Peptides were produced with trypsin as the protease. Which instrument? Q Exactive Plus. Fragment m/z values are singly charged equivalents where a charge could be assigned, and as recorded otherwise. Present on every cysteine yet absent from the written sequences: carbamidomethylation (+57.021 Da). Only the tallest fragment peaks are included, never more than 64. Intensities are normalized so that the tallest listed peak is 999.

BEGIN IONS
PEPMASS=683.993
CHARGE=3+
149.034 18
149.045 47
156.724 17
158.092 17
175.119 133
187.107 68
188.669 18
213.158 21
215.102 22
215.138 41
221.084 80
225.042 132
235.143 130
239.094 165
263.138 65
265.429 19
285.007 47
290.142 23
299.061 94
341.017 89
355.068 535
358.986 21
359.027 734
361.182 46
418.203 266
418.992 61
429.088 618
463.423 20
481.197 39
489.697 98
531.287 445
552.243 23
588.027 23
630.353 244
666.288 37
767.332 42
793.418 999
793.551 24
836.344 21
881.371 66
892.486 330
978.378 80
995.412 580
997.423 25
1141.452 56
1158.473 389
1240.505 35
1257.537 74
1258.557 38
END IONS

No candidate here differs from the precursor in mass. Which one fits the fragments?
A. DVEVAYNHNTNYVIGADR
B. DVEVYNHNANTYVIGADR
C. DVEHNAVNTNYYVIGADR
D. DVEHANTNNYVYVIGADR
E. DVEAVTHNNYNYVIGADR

D

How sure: firm
What each peak is: 175.119 = y1 | 290.142 = y2 | 361.182 = y3 | 418.203 = y4 | 531.287 = y5 | 630.353 = y6 | 793.418 = y7 | 892.486 = y8 | 215.102 = b2 | 481.197 = b4 | 552.243 = b5 | 666.288 = b6 | 767.332 = b7 | 881.371 = b8 | 995.412 = b9 | 1158.473 = b10 | 1257.537 = b11 | 158.092 = y1-NH3 | 978.378 = b9-NH3 | 489.697 = b9-NH3²⁺ | 1141.452 = b10-NH3 | 1240.505 = b11-NH3 | 187.107 = a2 | 213.158 = internal VI | 235.143 = internal YV-CO | 263.138 = internal YV